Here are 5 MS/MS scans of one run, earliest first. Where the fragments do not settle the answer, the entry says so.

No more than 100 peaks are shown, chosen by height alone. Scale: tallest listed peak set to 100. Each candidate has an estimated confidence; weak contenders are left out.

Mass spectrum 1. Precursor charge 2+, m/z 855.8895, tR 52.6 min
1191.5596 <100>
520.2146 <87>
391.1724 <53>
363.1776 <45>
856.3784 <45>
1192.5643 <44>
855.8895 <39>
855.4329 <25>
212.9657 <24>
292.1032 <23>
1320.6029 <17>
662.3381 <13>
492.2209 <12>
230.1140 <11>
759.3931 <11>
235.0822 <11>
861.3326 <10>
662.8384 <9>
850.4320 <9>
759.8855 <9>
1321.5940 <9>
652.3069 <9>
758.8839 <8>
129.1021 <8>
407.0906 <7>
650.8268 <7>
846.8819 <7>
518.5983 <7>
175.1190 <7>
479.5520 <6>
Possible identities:
1. HN[Ammonia-loss]GVEPEDVVEQYGR [0.70]
Peak assignments: y1 (175.1190) | y5 (652.3069) | y7 (850.4320) | y10 (1191.5596) | y11 (1320.6029) | b2 (235.0822) | b3 (292.1032) | b4 (391.1724) | b5 (520.2146) | b8 (861.3326) | a4 (363.1776) | a5 (492.2209) | prec-H2O++ (846.8819) | prec++ (855.8895) | y10 iso1 (1192.5643)

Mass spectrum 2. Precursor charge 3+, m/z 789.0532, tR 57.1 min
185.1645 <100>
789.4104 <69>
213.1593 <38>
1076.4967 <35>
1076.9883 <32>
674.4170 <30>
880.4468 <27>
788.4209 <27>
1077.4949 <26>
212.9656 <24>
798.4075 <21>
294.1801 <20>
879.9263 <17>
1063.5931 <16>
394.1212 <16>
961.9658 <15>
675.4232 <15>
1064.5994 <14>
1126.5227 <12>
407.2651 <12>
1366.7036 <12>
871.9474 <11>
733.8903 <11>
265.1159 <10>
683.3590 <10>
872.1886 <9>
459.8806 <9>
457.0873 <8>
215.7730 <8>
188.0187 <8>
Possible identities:
1. LVDDYYETSSQC[Propionamide]SKPGIIFK with an M+1 precursor [0.90]
PTMs: propionamide on C12 | Elemental formula: C106H162N24O35S | Share of listed intensity explained: 53% | Cleavages seen: 9 of 19 | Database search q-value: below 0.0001 | Stretches of unproven order: L1-V2, D3-Y5, S9-Q11, C12-K14, P15-I17, F19-K20
Peak assignments: y2 (294.1801) | y3 (407.2651) | y6 (674.4170) | y9 (1063.5931) | y12++ (683.3590) | y13++ (733.8903) | y14++ (798.4075) | y15++ (879.9263) | y18++ (1076.4967) | b2 (213.1593) | a2 (185.1645) | internal-DDY (394.1212) | y6 iso1 (675.4232) | y9 iso1 (1064.5994)

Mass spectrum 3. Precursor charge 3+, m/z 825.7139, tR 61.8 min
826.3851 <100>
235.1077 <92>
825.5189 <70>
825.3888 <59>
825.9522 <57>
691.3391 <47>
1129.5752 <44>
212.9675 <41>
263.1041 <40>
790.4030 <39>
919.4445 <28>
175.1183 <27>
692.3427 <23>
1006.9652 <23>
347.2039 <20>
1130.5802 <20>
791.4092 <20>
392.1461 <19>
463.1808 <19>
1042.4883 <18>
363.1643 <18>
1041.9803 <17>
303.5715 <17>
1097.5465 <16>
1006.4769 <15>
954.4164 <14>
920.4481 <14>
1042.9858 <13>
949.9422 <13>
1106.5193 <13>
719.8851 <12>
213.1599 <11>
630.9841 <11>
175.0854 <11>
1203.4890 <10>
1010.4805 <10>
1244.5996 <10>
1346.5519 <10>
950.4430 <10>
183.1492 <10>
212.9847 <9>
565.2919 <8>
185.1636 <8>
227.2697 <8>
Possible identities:
1. DFEALM[Oxidation]NQHQDPLEVTQDATR with an M+1 precursor [0.95]
PTMs: oxidation on M6 | Elemental formula: C103H160N30O39S | Share of listed intensity explained: 54% | Cleavages seen: 12 of 20 | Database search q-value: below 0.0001 | Stretches of unproven order: D1-F2, M6-Q10, P12-L13, T16-Q17, A19-T20
Peak assignments: y1 (175.1183) | y3 (347.2039) | y6 (691.3391) | y7 (790.4030) | y8 (919.4445) | y10 (1129.5752) | y10++ (565.2919) | y11 (1244.5996) | y16++ (949.9422) | y17++ (1006.4769) | y18++ (1041.9803) | y19++ (1106.5193) | b2 (263.1041) | b3 (392.1461) | b4 (463.1808) | b17++ (1006.9652) | a2 (235.1077) | y6 iso1 (692.3427) | y7 iso1 (791.4092) | y8 iso1 (920.4481) | y16++ iso1 (950.4430) | y18++ iso1 (1042.4883) | y18++ iso2 (1042.9858) | y10 iso1 (1130.5802)

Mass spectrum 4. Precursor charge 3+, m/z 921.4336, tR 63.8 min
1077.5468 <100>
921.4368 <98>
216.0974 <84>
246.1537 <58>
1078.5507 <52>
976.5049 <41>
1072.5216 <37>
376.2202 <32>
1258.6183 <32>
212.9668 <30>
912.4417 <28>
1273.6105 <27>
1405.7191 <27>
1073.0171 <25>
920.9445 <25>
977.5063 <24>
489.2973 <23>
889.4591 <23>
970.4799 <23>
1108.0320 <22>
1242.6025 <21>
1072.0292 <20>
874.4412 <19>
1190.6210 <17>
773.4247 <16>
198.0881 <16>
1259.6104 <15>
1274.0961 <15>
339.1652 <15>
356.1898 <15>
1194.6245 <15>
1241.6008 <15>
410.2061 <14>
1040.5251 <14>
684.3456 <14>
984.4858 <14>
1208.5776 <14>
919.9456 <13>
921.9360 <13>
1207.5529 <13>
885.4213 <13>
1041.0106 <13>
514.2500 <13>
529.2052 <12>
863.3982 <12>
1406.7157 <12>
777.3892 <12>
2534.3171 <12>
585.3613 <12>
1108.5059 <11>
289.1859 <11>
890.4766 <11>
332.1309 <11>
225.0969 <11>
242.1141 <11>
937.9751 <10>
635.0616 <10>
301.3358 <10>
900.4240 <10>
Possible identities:
1. SQMEAAGFTISGAN[Deamidated]HPIC[Propionamide]PVM[Oxidation]LGDAR with an M+1 precursor [0.90]
PTMs: deamidation on N14, propionamide on C18 and oxidation on M21 | Elemental formula: C116H185N33O39S3 | Share of listed intensity explained: 34% | Cleavages seen: 9 of 25 | Stretches of unproven order: S1-Q2, M3-A5, G7-F8, T9-I10, S11-H15, P16-C18, V20-D24, A25-R26
Peak assignments: y2 (246.1537) | y7 (777.3892) | y8 (874.4412) | y11 (1258.6183) | y16++ (863.3982) | y18++ (970.4799) | y20++ (1072.5216) | y21++ (1108.0320) | y24++ (1273.6105) | b2 (216.0974) | y5-NH3 (514.2500) | y9-CH4SO (984.4858) | y11-CH4SO (1194.6245) | y11-NH3 (1241.6008) | b2-H2O (198.0881) | b5-H2O (529.2052) | y20++ iso1 (1073.0171) | y11-NH3 iso1 (1242.6025)

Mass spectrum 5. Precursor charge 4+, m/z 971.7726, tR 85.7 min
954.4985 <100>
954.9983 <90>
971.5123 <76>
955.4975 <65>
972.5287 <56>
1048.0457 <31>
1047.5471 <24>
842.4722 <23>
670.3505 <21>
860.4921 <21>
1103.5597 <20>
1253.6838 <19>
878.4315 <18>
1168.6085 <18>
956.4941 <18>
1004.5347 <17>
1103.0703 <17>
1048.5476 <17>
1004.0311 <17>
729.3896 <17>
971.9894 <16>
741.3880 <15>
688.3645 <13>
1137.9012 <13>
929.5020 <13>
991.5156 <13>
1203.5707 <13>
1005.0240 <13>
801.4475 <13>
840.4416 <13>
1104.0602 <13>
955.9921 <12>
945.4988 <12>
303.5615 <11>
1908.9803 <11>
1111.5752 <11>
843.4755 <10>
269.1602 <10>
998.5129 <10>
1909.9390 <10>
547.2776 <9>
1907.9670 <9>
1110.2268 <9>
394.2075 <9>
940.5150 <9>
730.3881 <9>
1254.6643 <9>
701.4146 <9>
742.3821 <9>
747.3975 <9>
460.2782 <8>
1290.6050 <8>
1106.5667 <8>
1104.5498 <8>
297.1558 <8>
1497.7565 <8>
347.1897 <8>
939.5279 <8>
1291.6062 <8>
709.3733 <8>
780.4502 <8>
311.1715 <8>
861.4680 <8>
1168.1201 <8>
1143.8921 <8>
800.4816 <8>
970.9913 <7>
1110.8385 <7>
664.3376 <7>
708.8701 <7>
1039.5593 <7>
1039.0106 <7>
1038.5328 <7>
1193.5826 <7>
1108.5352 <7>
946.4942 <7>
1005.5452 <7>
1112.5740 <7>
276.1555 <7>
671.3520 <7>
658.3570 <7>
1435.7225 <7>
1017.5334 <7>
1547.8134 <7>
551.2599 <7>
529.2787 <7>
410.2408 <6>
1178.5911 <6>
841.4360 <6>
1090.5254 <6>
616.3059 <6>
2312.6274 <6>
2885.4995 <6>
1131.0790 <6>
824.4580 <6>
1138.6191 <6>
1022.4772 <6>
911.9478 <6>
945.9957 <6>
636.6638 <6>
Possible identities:
1. ALGTGFSIIPVGGTYLIQSVPAELNMDHTVVLQLAEK with an M+2 precursor [0.90]
PTMs: none | Elemental formula: C176H285N43O53S | Share of listed intensity explained: 50% | Cleavages seen: 14 of 36 | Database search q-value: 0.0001 | Stretches of unproven order: A1-F6, S7-I8, P10-L16, P21-L24, N25-V30, L32-Q33, E36-K37
Peak assignments: y2 (276.1555) | y3 (347.1897) | y4 (460.2782) | y6 (701.4146) | y7 (800.4816) | y13 (1497.7565) | y17 (1907.9670) | y17++ (954.4985) | y17+++ (636.6638) | y18++ (1004.0311) | y19++ (1047.5471) | y20++ (1111.5752) | y20+++ (741.3880) | y21++ (1168.1201) | b6 (547.2776) | b8 (747.3975) | b9 (860.4921) | b16 (1547.8134) | y17-H2O++ (945.4988) | y19-H2O++ (1038.5328) | y20-NH3++ (1103.0703) | b6-H2O (529.2787) | b7-H2O (616.3059) | b8-H2O (729.3896) | b9-H2O (842.4722) | b10-H2O (939.5279) | b14-H2O (1253.6838) | internal-PVGG (311.1715) | b8-H2O iso1 (730.3881) | b9-H2O iso1 (843.4755) | y17-H2O++ iso1 (945.9957) | y17-H2O++ iso2 (946.4942) | y17++ iso1 (954.9983) | y17++ iso2 (955.4975) | y17++ iso3 (955.9921) | y18++ iso1 (1004.5347) | y19++ iso1 (1048.0457) | y19++ iso2 (1048.5476) | y17 iso1 (1908.9803)

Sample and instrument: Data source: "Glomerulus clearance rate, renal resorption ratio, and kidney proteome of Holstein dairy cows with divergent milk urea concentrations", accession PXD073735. Sample: Bos taurus. The sample: strain: German Holstein; material: kidney cortex and medulla; medium: total mixed ration, 15% crude protein. Cleaved with trypsin. The experiment used Q Exactive HF as its mass spectrometer.